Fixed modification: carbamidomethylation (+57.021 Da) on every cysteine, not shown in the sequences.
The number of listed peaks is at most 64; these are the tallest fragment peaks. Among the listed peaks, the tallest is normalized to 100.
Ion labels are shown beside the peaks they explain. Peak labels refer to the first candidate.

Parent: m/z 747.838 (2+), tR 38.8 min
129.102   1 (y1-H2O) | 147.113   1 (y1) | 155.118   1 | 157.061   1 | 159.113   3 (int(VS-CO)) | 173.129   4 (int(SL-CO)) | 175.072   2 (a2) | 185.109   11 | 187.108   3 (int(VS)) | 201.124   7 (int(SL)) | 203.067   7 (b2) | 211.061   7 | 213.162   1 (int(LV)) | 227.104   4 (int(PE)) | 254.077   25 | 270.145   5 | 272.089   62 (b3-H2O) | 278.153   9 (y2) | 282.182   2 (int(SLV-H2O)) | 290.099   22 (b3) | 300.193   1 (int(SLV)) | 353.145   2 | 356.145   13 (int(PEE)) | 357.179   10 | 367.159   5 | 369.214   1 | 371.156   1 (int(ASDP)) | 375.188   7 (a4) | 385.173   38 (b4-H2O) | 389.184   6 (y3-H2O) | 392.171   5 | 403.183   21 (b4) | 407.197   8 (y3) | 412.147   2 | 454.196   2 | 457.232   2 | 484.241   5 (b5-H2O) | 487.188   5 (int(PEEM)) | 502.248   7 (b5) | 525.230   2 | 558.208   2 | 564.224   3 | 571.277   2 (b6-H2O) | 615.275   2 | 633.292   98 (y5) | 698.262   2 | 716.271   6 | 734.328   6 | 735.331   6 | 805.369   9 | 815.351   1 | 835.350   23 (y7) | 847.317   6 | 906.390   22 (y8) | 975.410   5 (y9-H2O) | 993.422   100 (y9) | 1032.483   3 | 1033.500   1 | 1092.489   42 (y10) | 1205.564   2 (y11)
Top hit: DSSLVSASDPEEMK - 0.99
Modifications: none | Molecular formula: C60H99N15O27S | Intensity explained: 81% | Bond coverage: 10 of 13 | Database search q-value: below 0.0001 | From protein: DUF2853 domain-containing protein (BruAb1_1395, Q57CA8) | Residues: 35-48 | Precursor neutral mass: 1493.661 Da | Stretches of unproven order: D1-S2, S8-D9, P10-E11

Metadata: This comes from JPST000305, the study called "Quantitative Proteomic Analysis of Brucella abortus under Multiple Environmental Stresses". Sample species: Brucella abortus. The protein sample was treated with trypsin for digestion. Run on Q Exactive.